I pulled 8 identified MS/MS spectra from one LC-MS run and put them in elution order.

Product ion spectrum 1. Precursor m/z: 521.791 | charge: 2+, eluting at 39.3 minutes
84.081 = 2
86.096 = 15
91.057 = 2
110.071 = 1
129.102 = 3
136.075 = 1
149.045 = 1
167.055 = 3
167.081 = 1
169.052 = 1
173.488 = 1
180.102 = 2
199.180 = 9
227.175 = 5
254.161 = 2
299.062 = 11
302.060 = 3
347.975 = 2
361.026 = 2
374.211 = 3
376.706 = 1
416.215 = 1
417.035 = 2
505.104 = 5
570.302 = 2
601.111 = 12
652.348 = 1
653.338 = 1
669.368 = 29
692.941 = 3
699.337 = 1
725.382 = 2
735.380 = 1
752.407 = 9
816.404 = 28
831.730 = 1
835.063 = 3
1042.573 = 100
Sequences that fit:
* LIM(+15.99)PRPNSV | fairly confident
Explained intensity: 73%
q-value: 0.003
Peaks accounted for:
mz,ion
86.096,immonium L/I
199.180,a2
227.175,b2
374.211,b3
416.215,y4
652.348,y6-NH3
669.368,y6
752.407,y7-CH4SO
816.404,y7
1042.573,precursor

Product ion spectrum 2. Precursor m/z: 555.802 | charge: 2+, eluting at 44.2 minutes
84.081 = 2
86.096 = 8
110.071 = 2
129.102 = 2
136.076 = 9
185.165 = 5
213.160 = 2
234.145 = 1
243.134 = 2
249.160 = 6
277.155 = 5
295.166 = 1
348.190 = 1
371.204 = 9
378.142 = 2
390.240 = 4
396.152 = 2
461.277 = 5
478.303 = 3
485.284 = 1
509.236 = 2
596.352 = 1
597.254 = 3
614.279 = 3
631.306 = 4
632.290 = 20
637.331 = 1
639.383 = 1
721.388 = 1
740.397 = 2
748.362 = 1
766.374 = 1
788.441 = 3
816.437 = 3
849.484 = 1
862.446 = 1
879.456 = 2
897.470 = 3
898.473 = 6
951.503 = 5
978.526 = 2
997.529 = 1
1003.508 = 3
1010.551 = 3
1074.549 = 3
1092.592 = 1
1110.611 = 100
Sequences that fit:
* RVDPKGYYL | fairly confident
Explained intensity: 17%
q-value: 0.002
Peaks accounted for:
mz,ion
84.081,immonium K-NH3
86.096,immonium L/I
136.076,immonium Y
277.155,y2-H2O
295.166,y2
371.204,b3
596.352,b5
740.397,y6
788.441,a7
816.437,b7
Apparently also in the isolation window: VLEEHLKEI [z=2] - b2 213.160, y5 639.383, b6 721.388, b7 849.484, y7 897.470, b8 978.526, y8 1010.551

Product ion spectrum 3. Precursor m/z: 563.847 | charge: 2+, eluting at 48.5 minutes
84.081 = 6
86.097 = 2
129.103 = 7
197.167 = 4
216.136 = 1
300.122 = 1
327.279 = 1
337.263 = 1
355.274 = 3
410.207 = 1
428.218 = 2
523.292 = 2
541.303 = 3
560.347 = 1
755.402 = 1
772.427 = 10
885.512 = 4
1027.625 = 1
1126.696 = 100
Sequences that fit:
* KIIPDSKINV | fairly confident
Explained intensity: 19%
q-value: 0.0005
Peaks accounted for:
mz,ion
84.081,immonium K-NH3
86.097,immonium L/I
327.279,a3
337.263,b3-H2O
355.274,b3
560.347,y5
755.402,y7-NH3
772.427,y7
885.512,y8

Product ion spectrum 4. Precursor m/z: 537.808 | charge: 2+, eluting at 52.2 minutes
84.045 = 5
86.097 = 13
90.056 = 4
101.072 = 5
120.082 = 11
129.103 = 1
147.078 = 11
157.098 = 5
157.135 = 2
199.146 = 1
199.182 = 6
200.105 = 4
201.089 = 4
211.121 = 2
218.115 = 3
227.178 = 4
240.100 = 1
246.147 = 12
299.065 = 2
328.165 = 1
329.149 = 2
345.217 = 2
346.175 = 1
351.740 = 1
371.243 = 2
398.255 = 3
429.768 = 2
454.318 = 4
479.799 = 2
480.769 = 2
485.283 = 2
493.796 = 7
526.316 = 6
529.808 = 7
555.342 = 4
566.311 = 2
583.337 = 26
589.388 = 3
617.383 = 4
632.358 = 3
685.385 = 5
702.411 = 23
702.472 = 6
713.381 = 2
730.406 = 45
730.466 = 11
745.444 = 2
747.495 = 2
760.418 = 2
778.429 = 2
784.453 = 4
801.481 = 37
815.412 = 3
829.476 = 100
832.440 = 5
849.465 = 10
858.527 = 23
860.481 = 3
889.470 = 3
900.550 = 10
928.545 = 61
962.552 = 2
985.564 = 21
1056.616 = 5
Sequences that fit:
* RVAAQGFVVGA | confident
Explained intensity: 71%
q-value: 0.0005
Peaks accounted for:
mz,ion
84.045,immonium Q-NH3
90.056,y1
101.072,immonium Q
120.082,immonium F
129.103,internal VG-CO
147.078,y2
157.098,internal VG
199.146,internal VV
200.105,internal AQ
246.147,y3
328.165,internal AAQG
345.217,y4
398.255,b4
526.316,b5
555.342,a6
566.311,b6-NH3
583.337,b6
702.411,a7
713.381,b7-NH3
730.406,b7
801.481,a8
829.476,b8
900.550,a9
928.545,b9
985.564,b10
Apparently also in the isolation window: LLARYIQQA [z=2] - y2 218.115, b2 227.178, y3 346.175, b4 454.318, b5 617.383, b6 730.466, y6 778.429, y7 849.465, b7 858.527, y8 962.552

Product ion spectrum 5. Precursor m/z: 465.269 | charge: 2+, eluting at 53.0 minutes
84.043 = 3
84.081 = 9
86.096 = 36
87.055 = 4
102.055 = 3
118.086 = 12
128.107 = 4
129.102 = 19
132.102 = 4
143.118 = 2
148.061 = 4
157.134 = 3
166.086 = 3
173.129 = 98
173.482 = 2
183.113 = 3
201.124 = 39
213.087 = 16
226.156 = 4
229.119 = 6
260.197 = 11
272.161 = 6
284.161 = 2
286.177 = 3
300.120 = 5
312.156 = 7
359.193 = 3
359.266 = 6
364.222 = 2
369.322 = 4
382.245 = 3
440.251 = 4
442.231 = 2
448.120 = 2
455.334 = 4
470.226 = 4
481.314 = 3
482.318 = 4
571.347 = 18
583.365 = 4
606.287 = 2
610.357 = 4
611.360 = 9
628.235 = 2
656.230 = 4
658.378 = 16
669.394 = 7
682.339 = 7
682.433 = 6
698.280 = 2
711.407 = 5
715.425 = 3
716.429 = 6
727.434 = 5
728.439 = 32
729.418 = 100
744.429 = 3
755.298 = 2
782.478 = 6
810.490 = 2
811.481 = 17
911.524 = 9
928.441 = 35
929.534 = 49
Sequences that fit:
* SIASPDVKL | confident
Explained intensity: 62%
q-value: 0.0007
Peaks accounted for:
mz,ion
84.081,immonium K-NH3
86.096,immonium L/I
132.102,y1
173.129,a2
183.113,b2-H2O
201.124,b2
213.087,internal PD
260.197,y2
272.161,b3
286.177,y5²⁺
300.120,internal SPD
312.156,internal PDV
359.193,b4
359.266,y3
440.251,internal PDVK
571.347,y5
658.378,y6
711.407,y7-H2O
729.418,y7
929.534,precursor

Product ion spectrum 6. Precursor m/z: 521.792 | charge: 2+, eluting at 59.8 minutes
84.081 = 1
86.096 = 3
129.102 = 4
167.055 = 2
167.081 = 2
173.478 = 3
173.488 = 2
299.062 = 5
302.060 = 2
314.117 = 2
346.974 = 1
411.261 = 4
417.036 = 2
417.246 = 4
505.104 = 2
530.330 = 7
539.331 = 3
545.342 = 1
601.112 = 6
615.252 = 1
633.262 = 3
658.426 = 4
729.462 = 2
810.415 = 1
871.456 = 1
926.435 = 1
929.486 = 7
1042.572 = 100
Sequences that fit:
* (-17.03)-QMAAKLERL | fairly confident
Explained intensity: 70%
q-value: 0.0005
Peaks accounted for:
mz,ion
84.081,immonium K-NH3
86.096,immonium L/I
314.117,b3
417.246,y3
530.330,y4
658.426,y5
729.462,y6
1042.572,precursor

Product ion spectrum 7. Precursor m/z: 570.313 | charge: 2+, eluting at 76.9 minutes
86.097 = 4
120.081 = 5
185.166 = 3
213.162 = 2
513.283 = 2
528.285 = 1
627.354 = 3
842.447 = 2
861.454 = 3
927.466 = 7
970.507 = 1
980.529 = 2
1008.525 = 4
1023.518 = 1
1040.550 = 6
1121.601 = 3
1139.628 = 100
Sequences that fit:
* VLREEAYFL | fairly confident
* VLDKFGSNFL | doubtful
The fragments do not clearly separate these candidates.
Explained intensity: 95%
Peaks accounted for, taking the likeliest candidate:
mz,ion
86.097,immonium L/I
120.081,immonium F
185.166,a2
213.162,b2
528.285,internal LREE
627.354,b5
861.454,b7
927.466,y7
980.529,a8
1008.525,b8
1023.518,y8-NH3
1040.550,y8
1139.628,precursor

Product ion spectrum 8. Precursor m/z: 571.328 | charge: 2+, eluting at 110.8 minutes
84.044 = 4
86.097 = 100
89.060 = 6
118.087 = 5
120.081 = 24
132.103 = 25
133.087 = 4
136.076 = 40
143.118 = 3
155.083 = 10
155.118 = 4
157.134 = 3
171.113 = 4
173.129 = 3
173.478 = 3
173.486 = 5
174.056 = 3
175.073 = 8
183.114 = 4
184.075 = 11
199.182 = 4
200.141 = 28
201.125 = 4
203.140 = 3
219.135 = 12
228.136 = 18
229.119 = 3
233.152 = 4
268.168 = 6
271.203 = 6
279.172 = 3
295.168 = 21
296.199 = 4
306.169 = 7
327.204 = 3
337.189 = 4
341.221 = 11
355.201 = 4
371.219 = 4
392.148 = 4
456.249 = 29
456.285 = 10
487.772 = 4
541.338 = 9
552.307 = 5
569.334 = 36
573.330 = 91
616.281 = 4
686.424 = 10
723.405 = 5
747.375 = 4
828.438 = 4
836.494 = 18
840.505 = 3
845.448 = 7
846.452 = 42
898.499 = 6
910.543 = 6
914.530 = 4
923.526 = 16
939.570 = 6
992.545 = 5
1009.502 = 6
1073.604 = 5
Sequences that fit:
* NLLDIPGLSSL | confident
Explained intensity: 61%
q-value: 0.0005
Peaks accounted for:
mz,ion
86.097,immonium L/I
132.103,y1
143.118,internal GL-CO
155.083,internal PG
171.113,internal GL
175.073,internal SS
200.141,a2
201.125,y2-H2O
219.135,y2
228.136,b2
229.119,internal LD
268.168,internal IPG
306.169,y3
341.221,b3
355.201,internal PGLS
456.249,b4
541.338,a5
552.307,b5-NH3
569.334,b5
573.330,y6
723.405,b7
836.494,b8
914.530,y9
923.526,b9
992.545,b10-H2O

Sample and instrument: Organism(s): Homo sapiens. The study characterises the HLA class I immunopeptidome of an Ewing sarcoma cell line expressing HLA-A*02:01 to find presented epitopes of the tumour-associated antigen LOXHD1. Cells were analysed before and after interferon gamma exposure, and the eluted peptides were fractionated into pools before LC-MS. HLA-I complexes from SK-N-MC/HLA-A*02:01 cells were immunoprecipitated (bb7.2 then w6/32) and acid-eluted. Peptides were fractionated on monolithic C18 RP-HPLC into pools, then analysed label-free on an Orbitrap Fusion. Sample details: run type: fraction series; strain: SK-N-MC expressing HLA-A*02:01; material: cells; health: Ewing sarcoma; treatment: untreated; extract: HLA class I peptides (bb7.2 immunoprecipitation); fraction: 8. Protease treatment was omitted before the peptides were measured. MS instrument: Orbitrap Fusion.